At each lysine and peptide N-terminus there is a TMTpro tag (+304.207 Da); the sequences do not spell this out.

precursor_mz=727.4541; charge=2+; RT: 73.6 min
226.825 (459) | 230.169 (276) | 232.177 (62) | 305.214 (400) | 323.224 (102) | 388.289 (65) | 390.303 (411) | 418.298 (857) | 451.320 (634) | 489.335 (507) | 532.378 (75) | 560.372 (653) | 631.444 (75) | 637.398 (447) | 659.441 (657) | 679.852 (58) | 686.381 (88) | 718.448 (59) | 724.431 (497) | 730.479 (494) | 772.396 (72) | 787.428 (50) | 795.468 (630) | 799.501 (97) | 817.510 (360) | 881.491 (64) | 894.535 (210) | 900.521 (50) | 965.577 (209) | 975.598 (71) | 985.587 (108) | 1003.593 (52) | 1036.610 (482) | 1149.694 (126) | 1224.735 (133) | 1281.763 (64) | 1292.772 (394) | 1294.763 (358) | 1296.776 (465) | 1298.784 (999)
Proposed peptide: IAAVASWK (0.99)
Elemental formula: C56[13C]14H114N12[15N]4O16 | Calculated monoisotopic mass: 1452.8950 Da | Share of listed intensity explained: 67% | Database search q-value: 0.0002
Peak assignments: cleaved tag (305.214), a1 (390.303), b1 (418.298), y1 (451.320), b2 (489.335), a3 (532.378), b3 (560.372), a4 (631.444), y2 (637.398), b4 (659.441), parent-H2O++ (718.448), y3 (724.431), b5 (730.479), y4 (795.468), b6-H2O (799.501), b6 (817.510), y5 (894.535), y6 (965.577), a7 (975.598), b7-H2O (985.587), b7 (1003.593), y7 (1036.610)

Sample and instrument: Digestion was done with trypsin. Data were collected on Orbitrap Fusion Lumos.